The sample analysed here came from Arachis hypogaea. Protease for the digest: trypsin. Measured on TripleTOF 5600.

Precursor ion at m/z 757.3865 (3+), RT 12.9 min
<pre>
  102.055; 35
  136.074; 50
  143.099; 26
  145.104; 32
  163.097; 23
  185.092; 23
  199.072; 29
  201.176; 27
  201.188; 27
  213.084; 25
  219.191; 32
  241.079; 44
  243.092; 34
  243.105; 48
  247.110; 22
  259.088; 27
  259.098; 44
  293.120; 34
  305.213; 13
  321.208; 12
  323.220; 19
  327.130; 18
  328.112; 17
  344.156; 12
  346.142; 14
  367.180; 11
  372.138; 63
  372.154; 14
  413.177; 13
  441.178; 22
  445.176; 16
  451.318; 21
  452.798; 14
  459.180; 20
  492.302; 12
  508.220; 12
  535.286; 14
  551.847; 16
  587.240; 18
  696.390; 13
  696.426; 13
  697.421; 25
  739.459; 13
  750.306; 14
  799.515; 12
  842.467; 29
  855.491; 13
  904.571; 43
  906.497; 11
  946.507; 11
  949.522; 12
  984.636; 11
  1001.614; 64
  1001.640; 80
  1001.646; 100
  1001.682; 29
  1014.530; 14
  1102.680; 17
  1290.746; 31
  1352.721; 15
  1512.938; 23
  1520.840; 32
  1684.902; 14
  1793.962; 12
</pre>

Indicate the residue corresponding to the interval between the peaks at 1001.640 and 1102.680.
That is a gap of 101.040, so it matches threonine (T) (residue mass 101.048).

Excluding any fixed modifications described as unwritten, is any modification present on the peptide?
Yes, the peptide has acetylation on the N-terminus and an iTRAQ 8-plex tag on K16.

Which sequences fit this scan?
- [+42.0106]-AEESQYETSTTPPSLK[+304.2054]R (99%)

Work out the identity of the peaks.
imm E (102.055), imm Y (136.074), intact tag (305.213), b3 (372.138), y5²⁺ (452.798), b4 (459.180), y7²⁺ (551.847), b5 (587.240), b6 (750.306), y12²⁺ (842.467), y5 (904.571), y13²⁺ (906.497), y6 (1001.640), y15²⁺ (1014.530), y7 (1102.680), y9 (1290.746), y11 (1520.840), y13-H2O (1793.962)

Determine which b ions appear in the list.
b3, b4, b5 and b6.

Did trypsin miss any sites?
Yes: after K16 (1 in all).

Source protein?
K Homology domain-containing protein (Ahy_B06g085850, A0A444YVT5), residues 2 to 18 (other genes whose proteins hold it: 1).